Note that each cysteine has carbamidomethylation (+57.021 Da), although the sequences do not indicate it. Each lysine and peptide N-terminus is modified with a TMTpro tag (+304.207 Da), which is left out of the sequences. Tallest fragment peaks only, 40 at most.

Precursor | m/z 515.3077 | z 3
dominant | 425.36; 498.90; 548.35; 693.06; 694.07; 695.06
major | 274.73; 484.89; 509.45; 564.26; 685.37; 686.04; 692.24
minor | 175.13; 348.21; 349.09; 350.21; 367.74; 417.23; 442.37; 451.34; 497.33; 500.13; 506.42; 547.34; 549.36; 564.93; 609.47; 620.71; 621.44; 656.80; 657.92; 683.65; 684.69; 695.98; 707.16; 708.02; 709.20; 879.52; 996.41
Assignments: 451.34 [y1], 498.90 [y5^2+], 425.36 [y4^2+ or b4^2+], 547.34 [b6^2+ or b2], 694.07 [y3 or b3], 509.45 [prec-H2O^3+]
Top candidate: EIFRNEK - favoured
Observed mass: 1542.901 Da

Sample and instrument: Sample origin: Homo sapiens. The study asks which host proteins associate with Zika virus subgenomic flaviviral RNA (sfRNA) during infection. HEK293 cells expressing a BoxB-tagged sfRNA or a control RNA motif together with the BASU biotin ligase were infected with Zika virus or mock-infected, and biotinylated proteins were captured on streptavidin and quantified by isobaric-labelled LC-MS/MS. Sample details: strain: HEK293; material: streptavidin pulldown of cell lysate; extract: biotinylated proteins (BASU proximity labelling, streptavidin enrichment); mixed conditions: ZIKV sfRNA-BoxB or control RNA motif, Zika virus or mock infection. Enzyme used for proteolysis: trypsin. Acquisition: CID on Q Exactive HF. Fragment m/z values are accurate only to about 0.5.